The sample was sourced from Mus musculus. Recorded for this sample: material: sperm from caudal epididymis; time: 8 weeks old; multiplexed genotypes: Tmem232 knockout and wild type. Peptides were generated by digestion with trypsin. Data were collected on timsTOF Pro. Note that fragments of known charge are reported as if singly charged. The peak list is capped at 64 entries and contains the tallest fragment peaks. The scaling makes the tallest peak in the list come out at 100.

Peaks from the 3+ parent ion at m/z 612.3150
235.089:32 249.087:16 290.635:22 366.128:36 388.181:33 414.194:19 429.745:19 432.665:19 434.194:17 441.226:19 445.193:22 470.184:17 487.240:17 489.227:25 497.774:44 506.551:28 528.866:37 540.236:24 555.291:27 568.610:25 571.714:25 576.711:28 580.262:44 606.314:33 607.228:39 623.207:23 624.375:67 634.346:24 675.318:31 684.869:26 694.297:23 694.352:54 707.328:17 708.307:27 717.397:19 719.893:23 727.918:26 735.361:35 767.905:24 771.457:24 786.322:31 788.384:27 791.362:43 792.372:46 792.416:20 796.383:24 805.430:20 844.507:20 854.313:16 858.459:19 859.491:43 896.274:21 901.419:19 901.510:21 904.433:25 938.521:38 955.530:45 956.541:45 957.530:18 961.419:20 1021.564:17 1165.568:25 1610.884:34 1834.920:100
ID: HQWQQTAPSFHLNIK (confidence 0.90)
Modifications: none
Bond coverage: 6 of 14
Protein match: Dynein axonemal heavy chain 7 (Dnah7c, A0A087WR13)
Organism: Mus musculus
Neutral mass: 1833.923 Da
Peak identities:
290.635 b4^2
429.745 y7^2
434.194 b3-18
489.227 b8^2
580.262 b4
606.314 parent-18^3
624.375 y5
771.457 y6
788.384 b13^2
791.362 b6-18
938.521 y8-17
955.530 y8
956.541 y8 isotope